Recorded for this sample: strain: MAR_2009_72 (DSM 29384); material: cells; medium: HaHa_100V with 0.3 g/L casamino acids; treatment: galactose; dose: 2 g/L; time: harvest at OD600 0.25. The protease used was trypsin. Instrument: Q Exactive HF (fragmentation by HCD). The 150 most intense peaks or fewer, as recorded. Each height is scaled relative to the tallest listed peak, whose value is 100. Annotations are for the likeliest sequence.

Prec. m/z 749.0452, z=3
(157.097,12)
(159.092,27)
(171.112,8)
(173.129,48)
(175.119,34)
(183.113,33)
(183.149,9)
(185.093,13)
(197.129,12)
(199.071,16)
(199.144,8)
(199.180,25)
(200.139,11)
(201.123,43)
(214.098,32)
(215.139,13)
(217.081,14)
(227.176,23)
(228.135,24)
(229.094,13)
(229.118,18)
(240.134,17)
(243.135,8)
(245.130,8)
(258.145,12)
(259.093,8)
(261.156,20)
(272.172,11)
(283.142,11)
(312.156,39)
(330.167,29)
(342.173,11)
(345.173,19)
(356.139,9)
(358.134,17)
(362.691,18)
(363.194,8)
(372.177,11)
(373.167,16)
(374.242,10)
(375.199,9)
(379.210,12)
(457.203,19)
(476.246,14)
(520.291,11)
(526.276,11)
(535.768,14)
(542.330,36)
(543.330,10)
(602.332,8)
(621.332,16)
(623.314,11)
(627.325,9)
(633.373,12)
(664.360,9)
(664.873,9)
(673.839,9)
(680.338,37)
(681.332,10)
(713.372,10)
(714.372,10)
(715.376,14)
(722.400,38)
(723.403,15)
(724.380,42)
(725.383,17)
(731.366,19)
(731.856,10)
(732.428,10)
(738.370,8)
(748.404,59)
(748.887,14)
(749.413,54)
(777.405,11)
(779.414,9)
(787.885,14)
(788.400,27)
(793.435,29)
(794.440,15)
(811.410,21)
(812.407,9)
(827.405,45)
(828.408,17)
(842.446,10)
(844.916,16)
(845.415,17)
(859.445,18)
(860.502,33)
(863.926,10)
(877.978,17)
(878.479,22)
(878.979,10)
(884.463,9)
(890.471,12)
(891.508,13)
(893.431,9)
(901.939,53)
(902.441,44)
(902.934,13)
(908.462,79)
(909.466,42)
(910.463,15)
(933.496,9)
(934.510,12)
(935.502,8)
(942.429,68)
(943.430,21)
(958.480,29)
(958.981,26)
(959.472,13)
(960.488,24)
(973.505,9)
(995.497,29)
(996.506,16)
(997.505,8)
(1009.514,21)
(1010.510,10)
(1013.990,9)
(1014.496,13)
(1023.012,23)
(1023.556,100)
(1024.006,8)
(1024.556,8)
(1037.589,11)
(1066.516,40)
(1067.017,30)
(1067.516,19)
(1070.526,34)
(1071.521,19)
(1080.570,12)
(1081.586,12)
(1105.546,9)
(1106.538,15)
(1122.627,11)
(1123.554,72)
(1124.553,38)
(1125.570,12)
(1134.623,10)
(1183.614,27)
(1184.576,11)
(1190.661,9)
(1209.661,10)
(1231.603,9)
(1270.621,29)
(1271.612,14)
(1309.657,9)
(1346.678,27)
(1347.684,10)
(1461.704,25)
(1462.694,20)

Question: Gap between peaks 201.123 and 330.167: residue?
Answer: Subtraction gives 129.044, which matches the residue mass of glutamate (E) (129.043).

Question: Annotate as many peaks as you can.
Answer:
mz,ion
173.129,a2
175.119,y1
183.113,b2-H2O
201.123,b2
330.167,b3
375.199,y3
457.203,internal-NNLD
476.246,y4
535.768,y9²⁺
623.314,y5
673.839,y11²⁺
680.338,y6
827.405,y7
828.408,y7 iso1
844.916,y14²⁺
845.415,y14²⁺ iso1
893.431,y15-NH3²⁺
901.939,y15²⁺
902.441,y15²⁺ iso1
942.429,y8
943.430,y8 iso1
958.480,y16²⁺
958.981,y16²⁺ iso1
1013.990,y17-H2O²⁺
1014.496,y17-NH3²⁺
1023.012,y17²⁺
1066.516,y18²⁺
1067.017,y18²⁺ iso1
1067.516,y18²⁺ iso2
1070.526,y9
1071.521,y9 iso1
1183.614,y10
1346.678,y11
1347.684,y11 iso1
1461.704,y12
1462.694,y12 iso1

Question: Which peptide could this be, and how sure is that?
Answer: LSEINNLDYLKDFGFTAER
Confidence in the match: high, 99%
Competing matches: none found

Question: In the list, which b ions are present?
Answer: b2 and b3.

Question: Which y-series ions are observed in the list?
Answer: y1, y3, y4, y5, y6, y7, y8, y9, y10, y11, y12, y14, y15, y16, y17 and y18.